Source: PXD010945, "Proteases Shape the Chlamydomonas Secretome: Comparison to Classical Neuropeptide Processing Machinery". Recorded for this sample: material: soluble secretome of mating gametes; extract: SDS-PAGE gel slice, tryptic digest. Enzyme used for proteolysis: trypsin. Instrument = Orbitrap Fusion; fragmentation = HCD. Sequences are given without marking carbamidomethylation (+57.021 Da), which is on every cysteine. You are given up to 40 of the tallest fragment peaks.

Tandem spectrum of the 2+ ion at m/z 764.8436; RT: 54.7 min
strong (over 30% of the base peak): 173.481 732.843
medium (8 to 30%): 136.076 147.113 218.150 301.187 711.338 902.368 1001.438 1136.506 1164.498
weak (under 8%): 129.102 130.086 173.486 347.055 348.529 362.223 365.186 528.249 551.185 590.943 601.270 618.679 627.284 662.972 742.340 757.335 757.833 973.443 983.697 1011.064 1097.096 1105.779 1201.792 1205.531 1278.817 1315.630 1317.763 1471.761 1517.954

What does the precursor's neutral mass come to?
1527.673 Da = 2 × (m/z − 1.00728).

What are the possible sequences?
[Acetyl]-AVDREECVYM[Oxidation]AK (prob. 99%)

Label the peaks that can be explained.
y1-H2O (129.102), y1-NH3 (130.086), imm Y (136.076), y1 (147.113), y2 (218.150), y3-CH4SO (301.187), y3 (365.186), y4 (528.249), y9++ (601.270), precursor-CH4SO++ (732.843), b6 (742.340), b7 (902.368), a8 (973.443), b8 (1001.438), a9 (1136.506), b9 (1164.498)

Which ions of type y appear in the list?
y1, y2, y3, y4 and y9.

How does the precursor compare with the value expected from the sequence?
That is an error of +1.9 ppm, since the calculated m/z is 764.8422.

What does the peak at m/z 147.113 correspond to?
The peak at m/z 147.113 is y1: the last residue (K), charge 1+.

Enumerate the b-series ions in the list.
b6, b7, b8 and b9.